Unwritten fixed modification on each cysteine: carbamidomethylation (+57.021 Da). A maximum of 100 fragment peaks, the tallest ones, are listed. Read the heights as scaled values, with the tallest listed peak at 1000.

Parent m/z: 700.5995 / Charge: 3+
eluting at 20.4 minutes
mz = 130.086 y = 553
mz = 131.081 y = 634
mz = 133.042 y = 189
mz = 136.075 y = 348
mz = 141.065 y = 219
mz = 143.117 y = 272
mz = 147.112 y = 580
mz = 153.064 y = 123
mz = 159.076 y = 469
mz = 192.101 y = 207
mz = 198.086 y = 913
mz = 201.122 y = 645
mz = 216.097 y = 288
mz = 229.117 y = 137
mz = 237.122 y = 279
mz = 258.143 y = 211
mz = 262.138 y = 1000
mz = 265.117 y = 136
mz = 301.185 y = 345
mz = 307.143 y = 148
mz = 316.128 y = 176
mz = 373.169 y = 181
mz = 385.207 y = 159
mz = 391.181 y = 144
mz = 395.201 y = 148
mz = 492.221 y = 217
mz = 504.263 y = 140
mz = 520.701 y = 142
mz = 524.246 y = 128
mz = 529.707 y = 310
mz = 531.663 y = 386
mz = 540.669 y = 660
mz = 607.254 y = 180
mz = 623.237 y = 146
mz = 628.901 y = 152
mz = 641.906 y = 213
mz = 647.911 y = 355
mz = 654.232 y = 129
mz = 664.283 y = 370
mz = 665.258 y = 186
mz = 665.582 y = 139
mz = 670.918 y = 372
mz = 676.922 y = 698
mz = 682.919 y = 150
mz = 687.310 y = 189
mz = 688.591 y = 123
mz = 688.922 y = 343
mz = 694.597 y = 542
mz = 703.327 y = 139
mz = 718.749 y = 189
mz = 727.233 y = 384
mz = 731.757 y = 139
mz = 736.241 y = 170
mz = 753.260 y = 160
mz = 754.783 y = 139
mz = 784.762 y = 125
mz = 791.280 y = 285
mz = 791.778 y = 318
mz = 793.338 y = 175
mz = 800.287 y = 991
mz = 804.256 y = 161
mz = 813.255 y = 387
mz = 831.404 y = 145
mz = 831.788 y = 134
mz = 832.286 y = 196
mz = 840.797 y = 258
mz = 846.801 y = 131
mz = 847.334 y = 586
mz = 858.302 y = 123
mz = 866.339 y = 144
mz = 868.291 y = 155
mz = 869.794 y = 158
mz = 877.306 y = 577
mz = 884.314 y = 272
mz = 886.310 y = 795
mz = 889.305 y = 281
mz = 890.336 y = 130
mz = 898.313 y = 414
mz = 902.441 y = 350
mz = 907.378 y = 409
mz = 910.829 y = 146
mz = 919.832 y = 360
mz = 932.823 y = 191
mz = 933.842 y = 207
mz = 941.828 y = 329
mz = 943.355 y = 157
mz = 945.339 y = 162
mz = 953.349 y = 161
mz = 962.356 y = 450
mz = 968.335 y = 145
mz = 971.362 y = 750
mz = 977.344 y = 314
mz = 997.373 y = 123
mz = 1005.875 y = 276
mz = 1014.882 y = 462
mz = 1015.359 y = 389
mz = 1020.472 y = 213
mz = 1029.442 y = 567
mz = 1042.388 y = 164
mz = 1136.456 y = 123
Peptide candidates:
* ASGLGDHCEDINECLEDK + a calcium ion in place of two protons (+37.947 Da) (site open), probability 90%
Protein: Latent-transforming growth factor beta-binding protein 1 (LTBP1, Q14766) | Protein positions: 1152-1169 | Precursor neutral mass: 2098.777 Da
Identified fragments: 147.11 y1 | 262.14 y2 | 391.18 y3 | 504.26 y4 | 793.34 y6 | 907.38 y7 | 731.76 y11 2+ | 800.29 y12 2+ | 886.31 y14 2+ | 628.90 y15 3+ | 971.36 y16 2+ | 647.91 y16 3+ | 1014.88 y17 2+ | 676.92 y17 3+ | 159.08 b2 | 216.10 b3 | 540.67 b10 2+ | 654.23 b12 2+ | 718.75 b13 2+ | 919.83 b16 2+ | 977.34 b17 2+ | 130.09 y1-NH3 | 373.17 y3-H2O | 791.28 y12-H2O 2+ | 791.78 y12-NH3 2+ | 877.31 y14-H2O 2+ | 933.84 y15-H2O 2+ | 962.36 y16-H2O 2+ | 1005.88 y17-H2O 2+ | 141.07 b2-H2O | 198.09 b3-H2O | 531.66 b10-H2O 2+ | 846.80 b15-NH3 2+ | 910.83 b16-H2O 2+ | 968.34 b17-H2O 2+ | 131.08 a2 | 694.60 parent-H2O 3+ | 201.12 int(DI-CO) | 229.12 int(DI) | 258.14 int(SGL) | 133.04 Imm-C(cam)

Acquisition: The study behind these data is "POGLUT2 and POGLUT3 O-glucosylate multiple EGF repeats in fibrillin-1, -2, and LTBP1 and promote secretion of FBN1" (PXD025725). Origin (species): Homo sapiens. Experimental condition: strain: HEK293T; material: recombinant protein purified from conditioned medium; genotype: wild type; protein: LTBP1. Protein digestion was performed with trypsin. Instrument: Q Exactive, HCD.